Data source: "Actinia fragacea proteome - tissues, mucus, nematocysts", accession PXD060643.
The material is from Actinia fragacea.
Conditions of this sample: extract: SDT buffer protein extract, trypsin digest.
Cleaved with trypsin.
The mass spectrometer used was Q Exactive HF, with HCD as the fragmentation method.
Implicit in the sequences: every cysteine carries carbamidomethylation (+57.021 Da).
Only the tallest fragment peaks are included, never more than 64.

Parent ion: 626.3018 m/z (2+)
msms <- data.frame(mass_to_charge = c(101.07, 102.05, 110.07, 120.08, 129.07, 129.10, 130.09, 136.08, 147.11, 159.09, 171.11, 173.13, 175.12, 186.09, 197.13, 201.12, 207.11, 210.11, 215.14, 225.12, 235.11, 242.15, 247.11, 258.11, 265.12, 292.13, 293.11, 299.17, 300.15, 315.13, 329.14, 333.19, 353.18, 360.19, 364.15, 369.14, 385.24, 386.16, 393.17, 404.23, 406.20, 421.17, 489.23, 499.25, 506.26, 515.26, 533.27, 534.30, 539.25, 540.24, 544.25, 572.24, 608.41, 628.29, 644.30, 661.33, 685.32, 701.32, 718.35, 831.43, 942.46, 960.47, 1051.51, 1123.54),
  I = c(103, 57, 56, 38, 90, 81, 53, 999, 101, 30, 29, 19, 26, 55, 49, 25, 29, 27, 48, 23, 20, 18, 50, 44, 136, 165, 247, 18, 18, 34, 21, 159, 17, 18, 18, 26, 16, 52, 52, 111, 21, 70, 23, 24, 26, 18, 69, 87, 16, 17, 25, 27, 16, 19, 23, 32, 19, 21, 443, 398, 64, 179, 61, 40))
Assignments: y1+ (147.11) | y2+ (333.19) | y3+ (404.23) | y4+ (533.27) | y5+ (661.33) | y6+ (718.35) | y7+ (831.43) | y8+ (960.47) | y9+ (1123.54) | b2+ (129.07) | b3+ (292.13) | b4+ (421.17) | y1-H2O+ (129.10) | y1-NH3+ (130.09) | y4-H2O+ (515.26) | y5-NH3+ (644.30) | y8-H2O+ (942.46) | b7-H2O+ (701.32) | a2+ (101.07) | a4+ (393.17) | LG internal (171.11) | GQ internal (186.09) | AY-CO internal (207.11) | AY internal (235.11) | QE internal (258.11) | YE-CO internal (265.12) | YE internal (293.11) | LGQ internal (299.17) | ELG internal (300.15) | GQE internal (315.13) | QEA internal (329.14) | AYE internal (364.15) | GQEA internal (386.16) | YEL internal (406.20) | imm. E (102.05) | imm. Y (136.08) | imm. W (159.09)
Proposed peptide: GAYELGQEAWK, 99%
Chemical formula: C57H82N14O18
Explained intensity: 83%
Cleavages seen: 9 of 10
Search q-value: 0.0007
Source protein: Uncharacterized protein LOC116291000 (LOC116291000, A0A6P8HMV8)
Protein positions: 372-382
Observed mass: 1250.589 Da